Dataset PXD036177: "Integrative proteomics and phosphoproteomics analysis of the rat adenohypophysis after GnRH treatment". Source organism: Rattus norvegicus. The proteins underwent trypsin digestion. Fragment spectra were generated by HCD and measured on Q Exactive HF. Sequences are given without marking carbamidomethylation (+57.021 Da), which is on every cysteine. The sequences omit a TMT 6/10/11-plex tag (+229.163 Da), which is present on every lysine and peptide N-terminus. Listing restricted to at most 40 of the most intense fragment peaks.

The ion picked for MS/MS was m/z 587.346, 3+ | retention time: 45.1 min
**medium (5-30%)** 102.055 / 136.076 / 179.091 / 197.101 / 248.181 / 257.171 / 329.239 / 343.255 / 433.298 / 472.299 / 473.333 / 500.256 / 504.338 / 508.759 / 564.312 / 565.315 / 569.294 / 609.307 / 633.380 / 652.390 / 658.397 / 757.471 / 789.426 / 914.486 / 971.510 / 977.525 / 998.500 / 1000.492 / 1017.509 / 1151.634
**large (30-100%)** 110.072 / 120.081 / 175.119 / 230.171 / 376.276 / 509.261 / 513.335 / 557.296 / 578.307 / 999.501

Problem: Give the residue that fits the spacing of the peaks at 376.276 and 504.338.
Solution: The spacing of 128.062 matches glutamine (Q), whose residue mass is 128.059.

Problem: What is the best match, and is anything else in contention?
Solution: VLESVIEQEQK
Assignment confidence: high, 99%

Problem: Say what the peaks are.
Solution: y1 (376.276), whole tag (230.171), b1 (329.239), b5 (757.471), y2 (504.338), imm(E) (102.055), b4 (658.397), y3 (633.380)

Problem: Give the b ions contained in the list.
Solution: b1, b4 and b5.